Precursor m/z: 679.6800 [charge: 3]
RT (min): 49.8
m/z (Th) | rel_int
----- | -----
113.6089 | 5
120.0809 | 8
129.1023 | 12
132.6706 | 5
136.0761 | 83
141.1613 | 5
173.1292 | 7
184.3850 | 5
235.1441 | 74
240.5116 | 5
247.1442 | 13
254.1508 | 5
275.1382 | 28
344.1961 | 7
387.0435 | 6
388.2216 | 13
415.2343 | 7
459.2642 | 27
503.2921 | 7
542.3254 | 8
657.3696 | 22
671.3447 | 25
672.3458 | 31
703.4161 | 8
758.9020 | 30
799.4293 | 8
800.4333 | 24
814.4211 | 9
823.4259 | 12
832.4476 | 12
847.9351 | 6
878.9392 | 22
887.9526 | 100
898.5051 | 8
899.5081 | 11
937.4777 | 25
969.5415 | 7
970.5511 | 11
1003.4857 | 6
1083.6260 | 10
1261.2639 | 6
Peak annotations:
* 503.2921 = y4
* 703.4161 = y6 +SI
* 832.4476 = y7 +E
* 758.9020 = y13^2
* 823.4259 = y14^2 +E
* 887.9526 = y15^2 +E
* 937.4777 = y16^2 +V
* 814.4211 = y14-18^2
* 878.9392 = y15-18^2
* 235.1441 = a2
* 136.0761 = Imm-Y
Matches:
#1 YVEEARSQLEESISQLR (prob. 90%)
Modifications: none
Formula: C86H141N25O32
Monoisotopic mass: 2036.0174 Da
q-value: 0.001

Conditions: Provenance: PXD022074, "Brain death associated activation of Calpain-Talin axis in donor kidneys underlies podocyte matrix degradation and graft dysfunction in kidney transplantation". Derived from Homo sapiens. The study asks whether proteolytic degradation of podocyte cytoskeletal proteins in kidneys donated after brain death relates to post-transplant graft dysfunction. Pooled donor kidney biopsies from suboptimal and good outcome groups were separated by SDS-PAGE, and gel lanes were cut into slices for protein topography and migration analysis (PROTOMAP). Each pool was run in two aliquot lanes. The sample: run type: fraction series; material: kidney cortex biopsy, pooled; fraction: gel slice 21. Digestion protease: trypsin. Instrument of acquisition: Q Exactive HF.